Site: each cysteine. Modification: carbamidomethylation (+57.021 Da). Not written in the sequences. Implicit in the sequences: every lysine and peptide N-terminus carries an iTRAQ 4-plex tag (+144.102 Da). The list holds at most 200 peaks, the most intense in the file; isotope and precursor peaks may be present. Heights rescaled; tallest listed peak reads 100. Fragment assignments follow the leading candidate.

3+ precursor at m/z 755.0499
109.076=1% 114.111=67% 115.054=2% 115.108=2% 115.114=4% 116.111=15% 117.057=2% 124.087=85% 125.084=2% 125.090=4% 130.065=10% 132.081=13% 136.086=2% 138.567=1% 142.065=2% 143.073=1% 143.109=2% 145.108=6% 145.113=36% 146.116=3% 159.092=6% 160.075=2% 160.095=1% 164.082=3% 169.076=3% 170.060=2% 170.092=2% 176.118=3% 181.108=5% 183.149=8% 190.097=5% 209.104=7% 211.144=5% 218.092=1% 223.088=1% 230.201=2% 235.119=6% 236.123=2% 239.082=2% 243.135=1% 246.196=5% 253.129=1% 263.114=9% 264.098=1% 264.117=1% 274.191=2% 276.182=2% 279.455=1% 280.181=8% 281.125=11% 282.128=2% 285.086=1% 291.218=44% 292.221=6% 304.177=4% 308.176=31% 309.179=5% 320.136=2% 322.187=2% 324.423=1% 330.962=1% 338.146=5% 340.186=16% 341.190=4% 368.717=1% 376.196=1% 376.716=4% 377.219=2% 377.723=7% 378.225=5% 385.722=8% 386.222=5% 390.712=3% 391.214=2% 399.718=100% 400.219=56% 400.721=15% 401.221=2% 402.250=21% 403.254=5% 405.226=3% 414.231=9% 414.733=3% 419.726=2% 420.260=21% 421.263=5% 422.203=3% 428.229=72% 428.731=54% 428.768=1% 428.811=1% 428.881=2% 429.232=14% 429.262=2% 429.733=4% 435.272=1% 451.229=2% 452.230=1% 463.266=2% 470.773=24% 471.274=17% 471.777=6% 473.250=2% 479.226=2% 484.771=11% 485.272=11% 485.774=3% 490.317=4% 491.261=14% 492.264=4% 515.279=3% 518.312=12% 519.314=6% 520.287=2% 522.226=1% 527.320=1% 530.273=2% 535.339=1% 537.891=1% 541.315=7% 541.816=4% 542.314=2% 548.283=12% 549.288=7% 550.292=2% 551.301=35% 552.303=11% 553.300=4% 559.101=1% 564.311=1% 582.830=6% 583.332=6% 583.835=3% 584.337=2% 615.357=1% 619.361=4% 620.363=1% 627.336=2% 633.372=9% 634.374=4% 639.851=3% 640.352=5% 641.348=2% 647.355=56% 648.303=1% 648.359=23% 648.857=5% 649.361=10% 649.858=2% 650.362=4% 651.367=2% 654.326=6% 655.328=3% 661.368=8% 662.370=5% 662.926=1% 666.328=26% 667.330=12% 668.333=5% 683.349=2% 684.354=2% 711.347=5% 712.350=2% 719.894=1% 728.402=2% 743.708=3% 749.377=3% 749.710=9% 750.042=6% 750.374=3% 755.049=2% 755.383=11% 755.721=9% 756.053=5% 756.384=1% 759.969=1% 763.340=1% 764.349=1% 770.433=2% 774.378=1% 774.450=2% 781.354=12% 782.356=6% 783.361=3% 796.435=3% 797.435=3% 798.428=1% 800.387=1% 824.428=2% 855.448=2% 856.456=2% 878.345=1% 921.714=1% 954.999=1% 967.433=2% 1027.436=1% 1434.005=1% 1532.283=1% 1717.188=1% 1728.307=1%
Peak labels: tag reporter at 114.11, tag reporter at 115.11, tag reporter at 115.11, tag reporter at 116.11, imm(W) at 159.09, imm(W) M+1 at 160.10, PI-CO internal at 183.15, PI internal at 211.14, E(+14.02)H-CO internal at 253.13, E(+14.02)H-H2O internal at 263.11, E(+14.02)H-H2O internal M+1 at 264.12, y1-NH3 at 274.19, a1 at 280.18, E(+14.02)H internal at 281.13, E(+14.02)H internal M+1 at 282.13, y1 at 291.22, y1 M+1 at 292.22, b1 at 308.18, b1 M+1 at 309.18, E(+14.02)HG-H2O internal at 320.14, E(+14.02)HG internal at 338.15, b5-H2O^2 at 390.71, b5-H2O^2 M+1 at 391.21, b5^2 at 399.72, b5^2 M+1 at 400.22, b5^2 M+2 at 400.72, b5^2 M+3 at 401.22, y2-H2O at 402.25, y2-H2O M+1 at 403.25, b2 at 405.23, y2 at 420.26, y2 M+1 at 421.26, b6^2 at 428.23, b6^2 M+1 at 428.73, IE(+14.02)HG internal at 451.23, b7^2 at 484.77, b7^2 M+1 at 485.27, b7^2 M+2 at 485.77, a3 at 490.32, PIE(+14.02)H internal at 491.26, PIE(+14.02)H internal M+1 at 492.26, b3 at 518.31, b3 M+1 at 519.31, b8^2 at 541.32, b8^2 M+1 at 541.82, b8^2 M+2 at 542.31, PIE(+14.02)HG internal at 548.28, PIE(+14.02)HG internal M+1 at 549.29, PIE(+14.02)HG internal M+2 at 550.29, y3 at 551.30, y3 M+1 at 552.30, b9-H2O^2 at 582.83, b9-H2O^2 M+1 at 583.33, b9-H2O^2 M+2 at 583.84, b9-H2O^2 M+3 at 584.34, a4 at 633.37, a4 M+1 at 634.37, b10-H2O^2 at 639.85, b10-NH3^2 at 640.35, y9^2 at 648.30, b4 at 661.37, b4 M+1 at 662.37, y4 at 666.33, y4 M+1 at 667.33, y4 M+2 at 668.33, parent-NH3^3 at 749.38, parent-NH3^3 M+1 at 749.71, parent-NH3^3 M+2 at 750.04, parent-NH3^3 M+3 at 750.37, parent^3 at 755.05, y5-H2O at 763.34, a5 at 770.43, y5 at 781.35, y5 M+1 at 782.36, y5 M+2 at 783.36, b5 at 798.43, b6 at 855.45, y6 at 967.43
Shortlist:
1. YPIE(+14.02)HGIITNWDDMEK, probability 75%
2. something else, probability 25%
Precursor neutral mass: 2262.128 Da

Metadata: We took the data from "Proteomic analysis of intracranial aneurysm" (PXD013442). Organism: Homo sapiens. The study examines the proteomic basis of intracranial aneurysm formation, rupture and subsequent cerebral vasospasm. Pooled brain vessel tissue and serum from three patient subgroups with intracranial aneurysm and a control group without cerebrovascular disorder were compared by iTRAQ labelling, with each run holding all four groups. Experimental condition: material: brain vessel tissue; groups in itraq mix: control and three intracranial aneurysm subgroups (pooled). Proteins were digested with trypsin. Precursors were fragmented using HCD; instrument: LTQ Orbitrap.